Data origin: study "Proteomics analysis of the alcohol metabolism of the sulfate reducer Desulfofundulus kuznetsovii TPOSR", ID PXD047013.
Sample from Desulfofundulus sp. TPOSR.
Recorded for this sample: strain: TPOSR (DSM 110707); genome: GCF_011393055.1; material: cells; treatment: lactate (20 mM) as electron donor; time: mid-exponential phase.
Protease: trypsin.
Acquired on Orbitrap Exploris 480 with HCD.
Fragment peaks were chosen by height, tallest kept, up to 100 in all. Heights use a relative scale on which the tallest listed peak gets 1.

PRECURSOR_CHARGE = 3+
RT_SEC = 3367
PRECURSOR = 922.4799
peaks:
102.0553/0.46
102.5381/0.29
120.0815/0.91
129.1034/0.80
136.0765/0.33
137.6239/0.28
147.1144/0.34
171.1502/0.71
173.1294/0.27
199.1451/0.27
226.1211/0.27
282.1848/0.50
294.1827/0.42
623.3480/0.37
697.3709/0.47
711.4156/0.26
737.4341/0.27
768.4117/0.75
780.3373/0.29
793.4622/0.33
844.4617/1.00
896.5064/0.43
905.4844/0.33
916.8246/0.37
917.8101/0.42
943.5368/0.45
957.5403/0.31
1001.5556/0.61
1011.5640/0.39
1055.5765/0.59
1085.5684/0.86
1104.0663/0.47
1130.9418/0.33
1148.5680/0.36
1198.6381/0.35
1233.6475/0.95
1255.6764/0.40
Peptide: (pyro)-QRLLELGYELGEEELNKAFQQFK, probability 0.90
Chemical formula: C126H193N31O39 | Precursor error: +3.9 ppm | Bond coverage: 9 of 22 | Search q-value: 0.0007 | Residues whose order the peaks leave open: Q1-E5, L6-G7, Y8-E9, L10-G11, E12-N16, F19-Q21
Ions assigned:
102.0553,imm E
120.0815,imm F
129.1034,y1-H2O+
136.0765,imm Y
147.1144,y1+
294.1827,y2+
623.3480,b5+
697.3709,y5+
768.4117,y6+
793.4622,b7+
896.5064,y7+
1085.5684,b9+
1255.6764,b11+